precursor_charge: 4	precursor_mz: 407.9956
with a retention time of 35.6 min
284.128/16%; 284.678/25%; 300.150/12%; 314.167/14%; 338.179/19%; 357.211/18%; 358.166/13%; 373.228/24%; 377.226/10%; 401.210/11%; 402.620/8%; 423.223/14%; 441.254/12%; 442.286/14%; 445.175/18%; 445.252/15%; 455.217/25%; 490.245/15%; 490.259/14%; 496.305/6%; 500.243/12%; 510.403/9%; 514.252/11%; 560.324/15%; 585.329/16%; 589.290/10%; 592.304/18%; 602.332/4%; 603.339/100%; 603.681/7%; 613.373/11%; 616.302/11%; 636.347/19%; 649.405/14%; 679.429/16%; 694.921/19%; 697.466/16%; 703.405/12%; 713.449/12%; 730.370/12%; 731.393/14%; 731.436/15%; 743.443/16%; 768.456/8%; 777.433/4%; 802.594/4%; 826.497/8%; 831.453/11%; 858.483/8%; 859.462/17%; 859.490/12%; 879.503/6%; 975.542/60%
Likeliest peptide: IEAVIKPFKLDEVK, probability 0.90
Modifications: none
Calculated mass: 1627.9549 Da
Share of listed intensity explained: 16%
Bonds covered: 3 of 13
Source protein: Nitrogen regulatory protein P-II (glnB, A0A0H3C8U4)
Order not shown by the fragments: I1-A3, V4-K6, P7-L10, D11-K14
Ion assignments:
- 490.245: y4
- 975.542: y8
- 314.167: b3
- 357.211: y3-18
- 441.254: b8-17(2+)
- 730.370: internal PFKLDE

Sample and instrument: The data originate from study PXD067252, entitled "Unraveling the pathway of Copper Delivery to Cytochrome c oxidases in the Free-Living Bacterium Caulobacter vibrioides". Source organism: Caulobacter vibrioides NA1000. Experimental condition: strain: NA1000; material: whole cells. Digestion was done with trypsin. Acquired on timsTOF Pro.